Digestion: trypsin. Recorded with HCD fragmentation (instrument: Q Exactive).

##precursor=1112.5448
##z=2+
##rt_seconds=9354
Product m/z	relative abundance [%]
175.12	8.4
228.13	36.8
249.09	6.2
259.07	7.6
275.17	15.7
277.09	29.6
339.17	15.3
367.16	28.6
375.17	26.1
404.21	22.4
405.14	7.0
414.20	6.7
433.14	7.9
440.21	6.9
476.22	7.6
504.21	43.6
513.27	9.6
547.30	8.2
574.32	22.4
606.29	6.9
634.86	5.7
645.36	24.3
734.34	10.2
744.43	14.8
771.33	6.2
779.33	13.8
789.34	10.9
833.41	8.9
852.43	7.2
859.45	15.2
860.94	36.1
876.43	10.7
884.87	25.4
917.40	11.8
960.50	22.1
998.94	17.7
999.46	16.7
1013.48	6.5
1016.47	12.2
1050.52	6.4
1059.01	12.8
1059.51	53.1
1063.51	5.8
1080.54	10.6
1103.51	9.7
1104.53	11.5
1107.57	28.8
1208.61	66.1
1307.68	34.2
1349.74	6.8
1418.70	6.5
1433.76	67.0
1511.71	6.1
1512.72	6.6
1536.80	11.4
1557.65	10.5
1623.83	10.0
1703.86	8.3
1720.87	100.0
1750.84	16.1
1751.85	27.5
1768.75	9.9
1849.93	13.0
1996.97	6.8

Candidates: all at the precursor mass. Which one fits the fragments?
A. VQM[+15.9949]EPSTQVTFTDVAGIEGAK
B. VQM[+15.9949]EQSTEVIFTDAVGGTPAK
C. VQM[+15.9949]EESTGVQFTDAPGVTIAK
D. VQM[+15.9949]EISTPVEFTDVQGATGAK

It's A: VQM[+15.9949]EPSTQVTFTDVAGIEGAK. Totals of matched b and y ions: 22 for A, 8 for B, 7 for C and 8 for D.

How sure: very high, 99%
Fragment annotation: 275.17 y3, 404.21 y4, 574.32 y6, 645.36 y7, 744.43 y8, 859.45 y9, 960.50 y10, 1107.57 y11, 1208.61 y12, 1307.68 y13, 1536.80 y15, 1623.83 y16, 1720.87 y17, 860.94 y17^2, 1849.93 y18, 1996.97 y19, 228.13 b2, 375.17 b3, 504.21 b4, 789.34 b7, 917.40 b8, 1016.47 b9, 1418.70 y14-NH3, 1703.86 y17-NH3, 852.43 y17-NH3^2, 440.21 b4-CH4SO, 771.33 b7-H2O, 476.22 a4, 1080.54 prec-CH4SO^2, 249.09 int. M[+15.9949]E-CO, 259.07 int. M[+15.9949]E-H2O, 277.09 int. M[+15.9949]E, 405.14 int. QM[+15.9949]E, 414.20 int. PSTQ, 513.27 int. PSTQV